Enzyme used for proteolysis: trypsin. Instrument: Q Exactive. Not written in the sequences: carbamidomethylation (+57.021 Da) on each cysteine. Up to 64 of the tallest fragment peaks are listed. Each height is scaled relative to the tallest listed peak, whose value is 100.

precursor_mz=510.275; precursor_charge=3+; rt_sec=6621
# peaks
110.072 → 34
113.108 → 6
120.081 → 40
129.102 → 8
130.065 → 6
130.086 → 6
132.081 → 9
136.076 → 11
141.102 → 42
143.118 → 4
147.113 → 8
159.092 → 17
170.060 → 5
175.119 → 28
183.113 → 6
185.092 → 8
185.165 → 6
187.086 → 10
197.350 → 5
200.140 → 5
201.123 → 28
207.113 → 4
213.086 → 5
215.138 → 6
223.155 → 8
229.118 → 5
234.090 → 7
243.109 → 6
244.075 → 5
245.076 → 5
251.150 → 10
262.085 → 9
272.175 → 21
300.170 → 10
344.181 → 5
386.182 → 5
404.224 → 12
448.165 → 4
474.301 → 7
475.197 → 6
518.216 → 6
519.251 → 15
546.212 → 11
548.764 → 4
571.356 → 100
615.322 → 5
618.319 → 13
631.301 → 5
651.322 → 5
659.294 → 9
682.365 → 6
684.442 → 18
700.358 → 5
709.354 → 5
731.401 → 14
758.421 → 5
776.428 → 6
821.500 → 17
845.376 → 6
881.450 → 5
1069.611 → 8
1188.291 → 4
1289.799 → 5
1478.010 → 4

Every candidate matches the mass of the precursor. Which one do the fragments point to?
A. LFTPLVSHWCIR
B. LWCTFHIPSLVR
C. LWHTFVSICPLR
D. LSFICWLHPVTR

Choice B (LWCTFHIPSLVR). Matched b and y ions per candidate: 1 for A, 9 for B, 3 for C and 2 for D.

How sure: 99%
Assigned peaks:
* 110.072 = H immonium
* 120.081 = F immonium
* 159.092 = W immonium
* 175.119 = y1
* 183.113 = internal SL-H2O
* 185.092 = internal PS
* 201.123 = internal SL
* 223.155 = internal HI-CO
* 234.090 = internal CT-CO
* 244.075 = internal CT-H2O
* 251.150 = internal HI
* 262.085 = internal CT
* 272.175 = a2
* 300.170 = b2
* 386.182 = internal TFH
* 448.165 = internal WCT
* 474.301 = y4
* 519.251 = b8-H2O²⁺
* 546.212 = internal CTFH
* 571.356 = y5
* 615.322 = y10²⁺
* 684.442 = y6
* 821.500 = y7
* 845.376 = b6
* 1069.611 = y9